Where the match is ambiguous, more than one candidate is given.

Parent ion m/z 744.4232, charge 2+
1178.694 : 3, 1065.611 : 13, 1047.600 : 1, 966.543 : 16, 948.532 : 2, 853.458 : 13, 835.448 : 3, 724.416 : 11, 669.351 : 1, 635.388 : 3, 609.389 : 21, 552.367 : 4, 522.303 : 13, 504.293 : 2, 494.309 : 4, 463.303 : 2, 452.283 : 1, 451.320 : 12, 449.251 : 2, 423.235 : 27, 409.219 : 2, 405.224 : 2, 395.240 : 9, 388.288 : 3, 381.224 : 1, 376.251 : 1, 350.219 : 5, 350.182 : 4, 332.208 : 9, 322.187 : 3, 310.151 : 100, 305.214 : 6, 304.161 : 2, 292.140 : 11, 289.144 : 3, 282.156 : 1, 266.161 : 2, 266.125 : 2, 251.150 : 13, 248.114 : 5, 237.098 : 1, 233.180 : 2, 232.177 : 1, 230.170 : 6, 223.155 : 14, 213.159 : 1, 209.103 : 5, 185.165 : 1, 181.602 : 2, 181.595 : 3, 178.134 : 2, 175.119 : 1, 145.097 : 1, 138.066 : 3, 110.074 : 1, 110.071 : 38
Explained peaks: {"451.320": "y1", "552.367": "y2", "609.389": "y3", "724.416": "y4", "853.458": "y5", "966.543": "y6", "1065.611": "y7", "1178.694": "y8", "310.151": "b3", "423.235": "b4", "522.303": "b5", "635.388": "b6", "835.448": "y5-H2O", "948.532": "y6-H2O", "1047.600": "y7-H2O", "292.140": "b3-H2O", "405.224": "b4-H2O", "504.293": "b5-H2O", "145.097": "a2", "282.156": "a3", "395.240": "a4", "494.309": "a5", "185.165": "int IV-CO", "209.103": "int AH", "213.159": "int IV", "223.155": "int HI-CO", "251.150": "int HI", "322.187": "int AHI", "350.219": "int HIV", "463.303": "int HIVL", "110.071": "imm(H)", "305.214": "intact tag"}
Potential peptides: {"TAHIVLEDGTK[TMTpro]": "99%"}
Modified residues: a TMTpro tag on K11
Molecular formula: C59[13C]7H111N15[15N]2O21
Theoretical neutral mass: 1486.8316 Da
Precursor error: +0.2 ppm
Bond coverage: 8 of 10
Protein match: Carbamoyl-phosphate synthase [ammonia], mitochondrial (Cps1, Q8C196)
Location: 45-55
Protein's organism: Mus musculus
Observed mass: 1486.832 Da
Order not fixed by the main ion series: T1-H3

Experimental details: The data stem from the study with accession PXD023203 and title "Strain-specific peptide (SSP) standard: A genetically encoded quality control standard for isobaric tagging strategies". Sample: Mus musculus. Experimental condition: material: liver; mixed channels: liver from 8 mouse strains (129S1/SvImJ, A/J, C57BL/6J, CAST/EiJ, NOD/ShiLtJ, NZO/HlLtJ, PWK/PhJ, WSB/EiJ). The protein sample was treated with trypsin for digestion. Fragment spectra were generated by HCD and measured on Orbitrap Eclipse.